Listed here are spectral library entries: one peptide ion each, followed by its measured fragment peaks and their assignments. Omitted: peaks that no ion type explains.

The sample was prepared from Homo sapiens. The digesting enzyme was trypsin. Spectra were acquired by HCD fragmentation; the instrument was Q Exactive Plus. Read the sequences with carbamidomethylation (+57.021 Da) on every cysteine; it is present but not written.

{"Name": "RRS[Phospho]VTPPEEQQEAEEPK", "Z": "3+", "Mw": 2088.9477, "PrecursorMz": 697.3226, "peak_list": [[102.055, 20, "immonium E"], [112.087, 5, "immonium R-NH3"], [129.102, 49, "y1-H2O"], [130.086, 7, "y1-NH3"], [147.113, 23, "y1"], [157.108, 6, "b2²⁺"], [191.619, 6, "b3-H3PO4²⁺"], [226.155, 22, "y2-H2O"], [227.101, 5, "int PE"], [240.607, 17, "b3²⁺"], [241.153, 11, "b4-H3PO4²⁺"], [244.165, 100, "y2"], [331.659, 44, "b5-H2O²⁺"], [340.664, 5, "b5²⁺"], [355.197, 16, "y3-H2O"], [453.253, 5, "b8-H3PO4²⁺"], [502.244, 13, "y4"], [566.758, 5, "b9²⁺"], [573.290, 7, "y5"], [582.348, 12, "b5-H3PO4"], [630.782, 5, "b10²⁺"], [648.294, 16, "y11-H2O²⁺"], [657.295, 12, "y11²⁺"], [662.311, 28, "b5-H2O"], [664.667, 45, "precursor-H3PO4³⁺"], [680.320, 18, "b5"], [702.325, 5, "y6"], [705.825, 31, "y12²⁺"], [710.352, 6, "b12-H3PO4²⁺"], [810.396, 21, "b14-H3PO4²⁺"], [813.363, 4, "y7-NH3"], [830.383, 4, "y7"], [859.387, 9, "b14²⁺"], [874.913, 38, "b15-H3PO4²⁺"], [1087.484, 11, "y9"], [1313.582, 5, "y11"]]}
Match confidence: secure, 98%

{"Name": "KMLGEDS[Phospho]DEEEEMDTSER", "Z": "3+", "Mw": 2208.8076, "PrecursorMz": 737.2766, "peak_list": [[102.055, 94, "immonium E"], [104.053, 27, "immonium M"], [175.119, 42, "y1"], [217.081, 10, "int DT"], [231.098, 11, "int EE-CO"], [241.082, 39, "int EE-H2O"], [247.074, 7, "int MD"], [259.093, 28, "int EE"], [260.142, 8, "b2"], [304.162, 11, "y2"], [355.216, 9, "b3-H2O"], [373.226, 18, "b3"], [391.193, 35, "y3"], [429.688, 8, "b8-H3PO4²⁺"], [492.241, 91, "y4"], [559.295, 14, "b5"], [589.261, 13, "y5-H2O"], [607.267, 100, "y5"], [674.316, 8, "b6"], [849.339, 15, "y7-H2O"], [858.365, 25, "b8-H3PO4"], [867.349, 47, "y7"], [978.379, 9, "y8-H2O"], [987.410, 19, "b9-H3PO4"], [996.394, 27, "y8"], [1085.384, 11, "b9"], [1116.452, 16, "b10-H3PO4"], [1125.430, 8, "y9"], [1214.430, 9, "b10"], [1245.502, 8, "b11-H3PO4"]]}
Match confidence: secure, 99%

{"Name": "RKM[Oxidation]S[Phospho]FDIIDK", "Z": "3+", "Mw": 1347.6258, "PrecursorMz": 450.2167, "peak_list": [[112.087, 16, "immonium R-NH3"], [120.081, 32, "immonium F"], [129.102, 100, "y1-H2O"], [130.086, 68, "y1-NH3"], [147.113, 66, "y1"], [244.129, 5, "y2-H2O"], [245.113, 6, "y2-NH3"], [262.139, 57, "y2"], [285.202, 14, "b2"], [324.668, 16, "b5-H3PO4²⁺"], [375.223, 26, "y3"], [382.180, 32, "b6-H3PO4²⁺"], [417.554, 23, "precursor-H3PO4³⁺"], [428.883, 14, "precursor-CH4SO³⁺"], [431.171, 39, "b6²⁺"], [438.723, 14, "b7-H3PO4²⁺"], [488.307, 13, "y4"], [603.331, 16, "y5"], [876.442, 6, "b7-H3PO4"]]}
Match confidence: secure, 99%

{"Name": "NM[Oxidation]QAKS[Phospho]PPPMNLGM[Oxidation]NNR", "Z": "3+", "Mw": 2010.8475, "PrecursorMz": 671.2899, "peak_list": [[104.053, 8, "immonium M"], [175.119, 39, "y1"], [198.088, 10, "b2-CH4SO"], [200.139, 17, "int AK"], [245.058, 6, "b2-NH3"], [262.085, 50, "b2"], [378.179, 54, "b7-H3PO4²⁺"], [390.144, 21, "b3"], [403.205, 7, "y3"], [426.706, 68, "b8-H3PO4²⁺"], [461.179, 36, "b4"], [475.231, 27, "b9-H3PO4²⁺"], [543.263, 61, "y5-CH4SO"], [548.272, 10, "y10-CH4SO²⁺"], [550.237, 7, "y4"], [580.271, 36, "y10²⁺"], [596.798, 19, "y11-CH4SO²⁺"], [607.262, 100, "y5"], [628.796, 33, "y11²⁺"], [656.347, 25, "y6-CH4SO"], [658.296, 19, "b6-H3PO4"], [755.343, 8, "b7-H3PO4"], [770.390, 43, "y7-CH4SO"], [834.388, 54, "y7"], [1062.484, 36, "y9"]]}
Match confidence: secure, 99%